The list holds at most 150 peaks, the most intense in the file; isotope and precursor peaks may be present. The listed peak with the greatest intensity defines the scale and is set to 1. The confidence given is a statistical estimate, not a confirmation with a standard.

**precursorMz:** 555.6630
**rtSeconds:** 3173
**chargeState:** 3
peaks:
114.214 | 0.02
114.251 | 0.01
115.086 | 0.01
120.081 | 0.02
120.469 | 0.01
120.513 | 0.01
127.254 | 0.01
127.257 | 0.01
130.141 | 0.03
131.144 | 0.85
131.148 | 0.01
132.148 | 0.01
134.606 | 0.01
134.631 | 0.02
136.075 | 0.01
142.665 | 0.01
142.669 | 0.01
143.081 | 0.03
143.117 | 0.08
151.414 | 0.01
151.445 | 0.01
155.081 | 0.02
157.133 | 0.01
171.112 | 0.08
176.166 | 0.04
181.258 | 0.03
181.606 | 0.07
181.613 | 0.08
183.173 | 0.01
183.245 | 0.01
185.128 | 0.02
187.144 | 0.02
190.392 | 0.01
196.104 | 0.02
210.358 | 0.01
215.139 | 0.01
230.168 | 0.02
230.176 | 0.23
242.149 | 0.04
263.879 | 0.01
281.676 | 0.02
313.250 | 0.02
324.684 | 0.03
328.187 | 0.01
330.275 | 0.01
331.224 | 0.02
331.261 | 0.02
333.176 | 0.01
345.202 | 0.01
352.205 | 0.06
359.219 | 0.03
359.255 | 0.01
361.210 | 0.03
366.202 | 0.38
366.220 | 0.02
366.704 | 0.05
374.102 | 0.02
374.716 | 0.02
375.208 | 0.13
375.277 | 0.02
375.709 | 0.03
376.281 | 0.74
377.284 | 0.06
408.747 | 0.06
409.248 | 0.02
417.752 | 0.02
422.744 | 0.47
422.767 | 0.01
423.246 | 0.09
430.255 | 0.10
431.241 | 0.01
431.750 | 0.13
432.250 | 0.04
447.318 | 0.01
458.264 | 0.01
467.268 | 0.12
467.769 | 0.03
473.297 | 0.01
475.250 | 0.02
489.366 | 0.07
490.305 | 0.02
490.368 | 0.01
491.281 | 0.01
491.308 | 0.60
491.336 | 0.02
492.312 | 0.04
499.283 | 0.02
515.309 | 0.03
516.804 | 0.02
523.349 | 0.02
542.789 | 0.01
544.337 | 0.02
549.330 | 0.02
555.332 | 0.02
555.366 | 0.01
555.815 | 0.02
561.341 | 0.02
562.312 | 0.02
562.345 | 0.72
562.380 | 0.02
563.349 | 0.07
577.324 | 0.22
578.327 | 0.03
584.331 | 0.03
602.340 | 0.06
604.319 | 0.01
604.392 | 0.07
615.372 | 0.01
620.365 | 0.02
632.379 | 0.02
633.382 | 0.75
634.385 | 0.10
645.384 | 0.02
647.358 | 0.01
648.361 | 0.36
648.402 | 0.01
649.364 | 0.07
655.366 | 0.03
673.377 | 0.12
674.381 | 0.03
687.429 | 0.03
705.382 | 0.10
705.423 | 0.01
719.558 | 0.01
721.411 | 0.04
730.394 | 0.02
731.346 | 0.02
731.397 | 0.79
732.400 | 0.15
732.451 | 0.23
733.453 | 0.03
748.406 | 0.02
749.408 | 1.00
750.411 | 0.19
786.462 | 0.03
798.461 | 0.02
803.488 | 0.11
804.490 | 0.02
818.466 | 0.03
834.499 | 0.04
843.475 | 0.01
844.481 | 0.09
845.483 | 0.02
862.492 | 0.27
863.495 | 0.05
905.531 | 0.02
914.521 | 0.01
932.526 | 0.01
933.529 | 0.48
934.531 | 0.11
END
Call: [+229.1629]-EAFATIAVAADK[+229.1629] (very high, 99%)
Monoisotopic mass: 1663.9551 Da
Species: Escherichia coli
Precursor neutral mass: 1663.967 Da
Order taken from the database: none
Peak labels: 115.086: internal AA-CO, 120.081: immonium F, 130.141: tag reporter, 131.144: tag reporter, 131.148: tag reporter, 132.148: tag reporter isotope, 143.081: internal AA, 143.117: internal AV-CO, 171.112: internal AV, 215.139: internal TI, 281.676: y3²⁺, 331.224: a1, 359.219: b1, 359.255: y1-NH3, 376.281: y1, 377.284: y1 isotope, 430.255: b2, 473.297: y2-H2O, 491.308: y2, 492.312: y2 isotope, 544.337: y3-H2O, 549.330: a3, 562.345: y3, 563.349: y3 isotope, 577.324: b3, 578.327: b3 isotope, 615.372: y4-H2O, 620.365: a4, 633.382: y4, 634.385: y4 isotope, 645.384: y11-NH3²⁺, 648.361: b4, 649.364: b4 isotope, 721.411: a5, 731.397: b5-H2O, 732.400: b5-H2O isotope, 732.451: y5, 733.453: y5 isotope, 749.408: b5, 750.411: b5 isotope, 786.462: y6-NH3, 803.488: y6, 804.490: y6 isotope, 834.499: a6, 844.481: b6-H2O, 845.483: b6-H2O isotope, 862.492: b6, 863.495: b6 isotope, 933.529: b7, 934.531: b7 isotope

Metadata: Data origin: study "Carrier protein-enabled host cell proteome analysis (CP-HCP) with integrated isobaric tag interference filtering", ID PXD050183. Sample source (organism): Escherichia coli. Sample conditions: strain: DH5-alpha; material: cell lysate digest; medium: LB broth. Protein cleavage by trypsin. Mass spectrometer: Orbitrap Fusion. Fragmentation method: HCD.